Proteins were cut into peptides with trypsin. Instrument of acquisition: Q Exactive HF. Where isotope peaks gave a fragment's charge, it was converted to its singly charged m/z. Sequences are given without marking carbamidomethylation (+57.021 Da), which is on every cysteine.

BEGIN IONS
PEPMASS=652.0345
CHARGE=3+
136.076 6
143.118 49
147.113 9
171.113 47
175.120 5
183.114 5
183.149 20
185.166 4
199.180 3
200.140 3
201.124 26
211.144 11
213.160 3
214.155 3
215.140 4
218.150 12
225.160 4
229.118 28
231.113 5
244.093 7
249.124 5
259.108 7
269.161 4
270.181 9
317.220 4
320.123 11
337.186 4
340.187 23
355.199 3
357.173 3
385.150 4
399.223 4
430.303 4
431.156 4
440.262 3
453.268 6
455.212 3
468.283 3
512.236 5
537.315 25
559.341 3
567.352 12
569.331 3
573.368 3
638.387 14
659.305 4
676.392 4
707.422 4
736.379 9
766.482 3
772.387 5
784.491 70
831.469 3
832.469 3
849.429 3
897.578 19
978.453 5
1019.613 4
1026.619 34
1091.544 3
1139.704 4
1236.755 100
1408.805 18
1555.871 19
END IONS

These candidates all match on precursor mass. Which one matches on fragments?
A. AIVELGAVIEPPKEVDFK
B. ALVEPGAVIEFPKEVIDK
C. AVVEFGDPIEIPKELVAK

C; AVVEFGDPIEIPKELVAK.

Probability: 99%
Ion assignments:
y_1 147.113
y_2 218.150
y_3 317.220
y_4 430.303
y_5 559.341
y_7 784.491
y_8 897.578
y_9 1026.619
y_10 1139.704
y_11 1236.755
y_12 2+ 676.392
y_13 1408.805
y_14 1555.871
b_2 171.113
b_3 270.181
b_4 399.223
y_2-H2O 200.140
y_2-NH3 201.124
y_7-H2O 766.482
a_2 143.118
PI-CO internal 183.149
LV-CO internal 185.166
PI internal 211.144
LV internal 213.160
VE internal 229.118
FGD internal 320.123
PKE-H2O internal 337.186
PIE internal 340.187
PKE internal 355.199
PIEI internal 453.268
DPIE internal 455.212
EIPK internal 468.283
PKELV internal 567.352
PKELVA internal 638.387